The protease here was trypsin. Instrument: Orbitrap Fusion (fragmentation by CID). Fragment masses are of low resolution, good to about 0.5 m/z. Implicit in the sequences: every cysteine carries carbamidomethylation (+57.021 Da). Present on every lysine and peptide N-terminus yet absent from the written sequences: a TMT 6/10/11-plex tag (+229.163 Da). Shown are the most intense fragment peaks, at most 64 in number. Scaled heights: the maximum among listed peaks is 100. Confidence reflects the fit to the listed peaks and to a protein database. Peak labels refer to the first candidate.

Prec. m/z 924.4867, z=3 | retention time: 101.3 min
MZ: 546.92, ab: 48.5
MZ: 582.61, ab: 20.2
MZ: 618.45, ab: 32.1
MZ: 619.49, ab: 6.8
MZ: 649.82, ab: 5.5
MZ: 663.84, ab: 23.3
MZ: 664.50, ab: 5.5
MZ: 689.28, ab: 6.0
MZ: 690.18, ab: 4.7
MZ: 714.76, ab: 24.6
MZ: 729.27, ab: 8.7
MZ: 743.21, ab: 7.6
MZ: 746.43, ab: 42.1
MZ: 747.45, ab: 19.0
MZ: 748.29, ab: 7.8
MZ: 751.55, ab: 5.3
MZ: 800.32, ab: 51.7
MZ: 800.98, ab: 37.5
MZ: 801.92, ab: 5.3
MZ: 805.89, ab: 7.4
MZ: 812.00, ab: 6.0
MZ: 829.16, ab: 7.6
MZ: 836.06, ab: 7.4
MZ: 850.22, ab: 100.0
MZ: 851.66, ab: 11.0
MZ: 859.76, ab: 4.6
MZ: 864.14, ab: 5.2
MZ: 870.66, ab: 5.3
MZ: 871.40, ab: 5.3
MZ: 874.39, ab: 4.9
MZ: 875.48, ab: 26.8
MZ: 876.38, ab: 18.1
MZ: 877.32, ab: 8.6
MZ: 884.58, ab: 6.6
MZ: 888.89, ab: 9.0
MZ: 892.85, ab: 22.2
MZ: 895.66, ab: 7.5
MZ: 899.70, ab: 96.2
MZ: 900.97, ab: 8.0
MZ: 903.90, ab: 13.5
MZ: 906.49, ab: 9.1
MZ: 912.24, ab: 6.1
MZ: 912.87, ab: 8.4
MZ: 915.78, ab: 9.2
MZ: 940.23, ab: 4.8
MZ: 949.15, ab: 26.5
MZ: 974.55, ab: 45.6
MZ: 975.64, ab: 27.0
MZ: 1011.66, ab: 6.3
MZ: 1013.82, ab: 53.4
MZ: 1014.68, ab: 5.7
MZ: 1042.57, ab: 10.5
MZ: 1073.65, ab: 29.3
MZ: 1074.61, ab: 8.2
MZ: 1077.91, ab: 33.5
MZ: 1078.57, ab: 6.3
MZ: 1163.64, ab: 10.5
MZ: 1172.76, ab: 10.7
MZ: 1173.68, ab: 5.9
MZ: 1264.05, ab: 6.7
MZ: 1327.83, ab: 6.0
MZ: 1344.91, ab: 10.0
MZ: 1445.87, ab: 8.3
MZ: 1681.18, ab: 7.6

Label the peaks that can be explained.
850.22 b12 2+; 899.70 b13 2+; 1013.82 b15 2+; 800.32 b11 2+; 546.92 b6 2+; 974.55 y9; 746.43 y7; 1077.91 b17 2+; 618.45 y5; 1073.65 y10; 975.64 y9 isotope; 875.48 y8; 949.15 b14 2+; 663.84 b8 2+ or y13-H2O 2+; 582.61 b7 2+; 747.45 y7 isotope; 876.38 y8 isotope; 1172.76 y11; 1163.64 b7; 888.89 y17-H2O 2+; 1445.87 y14; 619.49 y5 isotope; 689.28 y6; 1173.68 y11 isotope

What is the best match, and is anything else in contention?
KGMTTDAYTGDVVVEGAPQFAR - 99%